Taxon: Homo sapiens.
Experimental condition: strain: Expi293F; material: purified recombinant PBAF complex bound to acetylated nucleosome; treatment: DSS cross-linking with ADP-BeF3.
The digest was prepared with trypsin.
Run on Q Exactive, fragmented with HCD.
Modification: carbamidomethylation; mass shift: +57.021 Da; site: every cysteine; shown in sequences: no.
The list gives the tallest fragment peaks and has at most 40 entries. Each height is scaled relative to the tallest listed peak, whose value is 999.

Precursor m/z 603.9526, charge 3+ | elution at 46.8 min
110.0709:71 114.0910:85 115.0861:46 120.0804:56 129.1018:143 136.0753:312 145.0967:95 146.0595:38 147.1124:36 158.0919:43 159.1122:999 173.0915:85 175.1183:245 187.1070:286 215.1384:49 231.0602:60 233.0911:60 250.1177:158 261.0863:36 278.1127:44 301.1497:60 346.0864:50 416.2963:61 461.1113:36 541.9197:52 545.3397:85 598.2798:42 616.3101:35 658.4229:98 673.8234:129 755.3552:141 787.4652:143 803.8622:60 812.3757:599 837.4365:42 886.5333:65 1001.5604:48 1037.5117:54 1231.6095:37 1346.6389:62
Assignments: 136.08 = imm Y; 158.09 = y1-NH3; 159.11 = a2; 175.12 = y1; 187.11 = b2; 231.06 = int(DD); 250.12 = int(NY-CO); 278.11 = int(NY); 301.15 = b3; 346.09 = int(DDD); 416.30 = y3; 461.11 = int(DDDD); 541.92 = y13^3; 545.34 = y4; 598.28 = prec-NH3^3; 616.31 = y10^2; 658.42 = y5; 673.82 = y11^2; 755.36 = y12^2; 787.47 = y6; 803.86 = y13-NH3^2; 812.38 = y13^2; 886.53 = y7; 1001.56 = y8; 1231.61 = y10; 1346.64 = y11
Sequence: SVNYDDDDVEIELKR
Reliability: high, 99%
Other contenders: n/a
Mods: none
Elemental formula: C76H120N20O31
Explained intensity: 82%
Backbone bonds with an ion: 11 of 14
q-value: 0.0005
Source protein: Transcriptional adapter 2-beta (TADA2B, Q86TJ2)
Organism: Homo sapiens
Residues the ladder does not order: S1-V2, L13-K14